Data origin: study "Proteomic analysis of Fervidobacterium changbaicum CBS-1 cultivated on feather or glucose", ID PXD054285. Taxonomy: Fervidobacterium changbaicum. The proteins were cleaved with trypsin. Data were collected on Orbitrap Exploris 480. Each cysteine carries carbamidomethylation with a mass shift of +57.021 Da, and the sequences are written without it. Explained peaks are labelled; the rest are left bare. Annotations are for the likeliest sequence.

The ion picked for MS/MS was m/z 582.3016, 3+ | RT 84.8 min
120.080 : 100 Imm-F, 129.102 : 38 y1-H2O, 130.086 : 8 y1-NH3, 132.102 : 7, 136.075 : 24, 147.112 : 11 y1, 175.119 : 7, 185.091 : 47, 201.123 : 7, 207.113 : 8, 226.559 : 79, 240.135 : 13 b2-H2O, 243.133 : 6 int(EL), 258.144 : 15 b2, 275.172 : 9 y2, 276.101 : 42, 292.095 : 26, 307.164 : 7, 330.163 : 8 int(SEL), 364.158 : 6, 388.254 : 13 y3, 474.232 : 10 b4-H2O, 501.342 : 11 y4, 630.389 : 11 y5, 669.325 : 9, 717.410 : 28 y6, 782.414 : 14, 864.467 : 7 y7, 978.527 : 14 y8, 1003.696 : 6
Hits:
- EKFSFQNFSELLQK (99%)
Elemental formula: C81H121N19O24
Theoretical neutral mass: 1743.8832 Da
Precursor mass error: -0.1 ppm
Intensity explained: 51%
Bond coverage: 9 of 13
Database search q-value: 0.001
Protein match: ABC transporter permease (CBS1_04830, A0ABX5QRX3)
Protein's organism: Fervidobacterium changbaicum
Order not fixed by the main ion series: E1-K2, F3-Q6